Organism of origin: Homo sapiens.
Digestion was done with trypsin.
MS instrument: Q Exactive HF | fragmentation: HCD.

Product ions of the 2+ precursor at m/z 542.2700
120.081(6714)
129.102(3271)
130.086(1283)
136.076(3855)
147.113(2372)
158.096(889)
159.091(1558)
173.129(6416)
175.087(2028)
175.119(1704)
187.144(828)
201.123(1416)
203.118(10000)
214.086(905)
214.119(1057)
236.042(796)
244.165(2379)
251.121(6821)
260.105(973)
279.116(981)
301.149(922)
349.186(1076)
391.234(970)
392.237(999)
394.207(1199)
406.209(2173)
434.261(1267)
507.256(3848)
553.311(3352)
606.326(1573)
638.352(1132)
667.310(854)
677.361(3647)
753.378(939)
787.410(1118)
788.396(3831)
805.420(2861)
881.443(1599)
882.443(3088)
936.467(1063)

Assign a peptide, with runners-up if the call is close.
FMQAVTGW[+15.9949]K
Conf.: high, 90%

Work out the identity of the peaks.
120.081 -> imm(F) | 129.102 -> y_1-H2O | 130.086 -> y_1-NH3 | 147.113 -> y_1 | 159.091 -> imm(W) | 173.129 -> int VT-CO | 201.123 -> int VT | 251.121 -> a_2 | 260.105 -> int MQ | 279.116 -> b_2 | 349.186 -> y_2 | 394.207 -> y_7-H2O(2+) | 406.209 -> y_3 | 507.256 -> y_4 | 606.326 -> y_5 | 677.361 -> y_6 | 787.410 -> y_7-H2O | 788.396 -> y_7-NH3 | 805.420 -> y_7 | 936.467 -> y_8

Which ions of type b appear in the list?
b2.

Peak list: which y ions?
y1, y2, y3, y4, y5, y6, y7 and y8.

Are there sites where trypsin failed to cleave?
Missed sites: 0.